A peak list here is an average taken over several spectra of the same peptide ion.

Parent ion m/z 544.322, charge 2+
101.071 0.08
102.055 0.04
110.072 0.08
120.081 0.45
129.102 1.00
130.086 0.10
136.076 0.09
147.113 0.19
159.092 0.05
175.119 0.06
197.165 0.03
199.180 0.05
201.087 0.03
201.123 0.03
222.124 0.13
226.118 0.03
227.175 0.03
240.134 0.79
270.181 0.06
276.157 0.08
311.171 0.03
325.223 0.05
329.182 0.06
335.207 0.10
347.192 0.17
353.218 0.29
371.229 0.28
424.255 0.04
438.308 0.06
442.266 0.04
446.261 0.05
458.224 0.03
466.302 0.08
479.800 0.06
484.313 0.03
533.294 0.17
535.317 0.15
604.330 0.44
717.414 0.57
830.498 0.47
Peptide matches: {"EKIIASVAEK": "99%"}
Monoisotopic mass: 1086.6285 Da; Explained intensity: 78%; Cleavages seen: 9 of 9; From protein: Ribose-5-phosphate isomerase A (rpiA, P0A7Z0); Organism: Escherichia coli; Order not fixed by the main ion series: none
Identified fragments:
- 147.113: y1
- 276.157: y2
- 347.192: y3
- 446.261: y4
- 533.294: y5
- 604.330: y6
- 717.414: y7
- 830.498: y8
- 479.800: y9^2+
- 371.229: b3
- 484.313: b4
- 129.102: y1-H2O
- 130.086: y1-NH3
- 329.182: y3-H2O
- 240.134: b2-H2O
- 353.218: b3-H2O
- 466.302: b4-H2O
- 102.055: a1
- 535.317: precursor-H2O^2+
- 199.180: internal II-CO
- 201.087: internal AE
- 227.175: internal II

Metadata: Sample source (organism): Escherichia coli. Fragmentation used: HCD.